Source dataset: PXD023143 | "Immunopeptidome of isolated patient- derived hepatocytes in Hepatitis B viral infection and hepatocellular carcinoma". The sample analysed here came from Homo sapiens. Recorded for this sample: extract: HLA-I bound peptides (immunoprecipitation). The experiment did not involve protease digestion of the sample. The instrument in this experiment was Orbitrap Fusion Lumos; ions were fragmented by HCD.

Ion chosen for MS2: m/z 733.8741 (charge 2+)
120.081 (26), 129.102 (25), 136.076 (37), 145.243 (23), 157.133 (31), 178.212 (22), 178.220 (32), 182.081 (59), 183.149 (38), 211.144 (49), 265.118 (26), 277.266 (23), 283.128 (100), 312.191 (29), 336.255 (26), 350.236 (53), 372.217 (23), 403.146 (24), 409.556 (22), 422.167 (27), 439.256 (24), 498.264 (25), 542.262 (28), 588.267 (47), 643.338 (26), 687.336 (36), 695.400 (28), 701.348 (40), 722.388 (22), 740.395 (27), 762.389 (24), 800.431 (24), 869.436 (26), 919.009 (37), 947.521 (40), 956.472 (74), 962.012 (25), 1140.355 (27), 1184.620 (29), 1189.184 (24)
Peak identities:
y1: 182.081
y2: 283.128
b2: 211.144
b4: 439.256
b6: 701.348
b11: 1184.620
y2-18: 265.118
b8-18: 869.436
b9-18: 956.472
a2: 183.149
int. PLT: 312.191
int. PLDFD: 588.267
int. PLDFDV: 687.336
immonium F: 120.081
immonium Y: 136.076
Candidate peptides: {"IPLDFDVSSPLTY": "almost certain"}
Modifications: none
Calculated mass: 1465.7341 Da
Bonds covered: 5 of 12
Protein: DNA replication licensing factor MCM4 (MCM4, P33991)
Taxon: Homo sapiens
Measured neutral mass: 1465.734 Da
Residues the ladder does not order: I1-P2, L3-D4, F5-D6, V7-L11